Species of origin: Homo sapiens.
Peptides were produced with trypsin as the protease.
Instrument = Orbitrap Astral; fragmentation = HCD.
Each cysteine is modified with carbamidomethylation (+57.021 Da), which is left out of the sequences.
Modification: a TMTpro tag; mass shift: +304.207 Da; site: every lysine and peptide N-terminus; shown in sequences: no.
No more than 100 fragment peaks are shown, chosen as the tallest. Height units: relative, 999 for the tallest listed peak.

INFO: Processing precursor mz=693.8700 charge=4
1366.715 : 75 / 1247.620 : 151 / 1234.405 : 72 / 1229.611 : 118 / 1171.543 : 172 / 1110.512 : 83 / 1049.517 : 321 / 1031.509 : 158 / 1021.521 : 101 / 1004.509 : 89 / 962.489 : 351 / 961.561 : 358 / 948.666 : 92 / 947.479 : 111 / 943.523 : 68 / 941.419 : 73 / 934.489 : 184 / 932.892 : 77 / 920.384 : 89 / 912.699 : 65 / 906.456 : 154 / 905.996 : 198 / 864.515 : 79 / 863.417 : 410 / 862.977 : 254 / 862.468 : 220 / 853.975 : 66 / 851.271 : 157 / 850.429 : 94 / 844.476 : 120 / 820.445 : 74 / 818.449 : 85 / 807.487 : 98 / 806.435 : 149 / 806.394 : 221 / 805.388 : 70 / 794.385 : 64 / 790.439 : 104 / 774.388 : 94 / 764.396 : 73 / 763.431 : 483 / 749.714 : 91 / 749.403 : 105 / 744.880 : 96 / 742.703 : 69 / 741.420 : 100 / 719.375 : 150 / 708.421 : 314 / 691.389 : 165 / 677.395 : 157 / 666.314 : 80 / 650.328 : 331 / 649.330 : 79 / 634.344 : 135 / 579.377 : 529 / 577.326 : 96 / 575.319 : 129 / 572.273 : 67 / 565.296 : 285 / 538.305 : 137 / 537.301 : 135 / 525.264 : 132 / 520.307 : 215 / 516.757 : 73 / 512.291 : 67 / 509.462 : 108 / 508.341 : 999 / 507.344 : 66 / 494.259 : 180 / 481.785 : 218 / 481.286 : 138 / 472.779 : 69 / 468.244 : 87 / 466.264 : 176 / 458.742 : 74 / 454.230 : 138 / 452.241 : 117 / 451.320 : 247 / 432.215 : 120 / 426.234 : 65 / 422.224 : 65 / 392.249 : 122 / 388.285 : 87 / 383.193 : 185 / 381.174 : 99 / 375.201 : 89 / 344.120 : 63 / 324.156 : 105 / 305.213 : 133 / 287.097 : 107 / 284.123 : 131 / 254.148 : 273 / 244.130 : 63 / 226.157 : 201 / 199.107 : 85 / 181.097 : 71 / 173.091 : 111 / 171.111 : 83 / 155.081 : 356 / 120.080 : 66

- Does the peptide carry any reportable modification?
  No modification to report.

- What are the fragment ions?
  451.320 y1 | 508.341 y2 | 579.377 y3 | 708.421 y4 | 807.487 y5 | 864.515 y6 | 961.561 y7 | 481.286 y7^2 | 763.431 y13^2 | 905.996 y16^2 | 392.249 b1 | 520.307 b2 | 577.326 b3 | 634.344 b4 | 806.394 b6 | 863.417 b7 | 962.489 b8 | 1049.517 b9 | 1247.620 b11 | 691.389 y4-17 | 853.975 y15-17^2 | 1031.509 b9-18 | 1229.611 b11-18 | 934.489 a8 | 1021.521 a9 | 155.081 PG internal | 171.111 GL internal | 181.097 PT-18 internal | 199.107 PT internal | 244.130 GVS internal | 254.148 PGV internal | 284.123 PEG internal | 287.097 GGGD internal | 324.156 PPE internal | 381.174 PPEG internal | 383.193 SPTP internal | 454.230 PGVEA internal | 468.244 PEGLA internal | 494.259 PPEGL internal | 565.296 PPEGLA internal | 305.213 intact tag

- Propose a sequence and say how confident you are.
  SQGGGDGVSPTPPEGLAPGVEAGK, 99%

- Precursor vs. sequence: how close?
  The theoretical m/z is 693.8719, which gives an error of -2.8 ppm.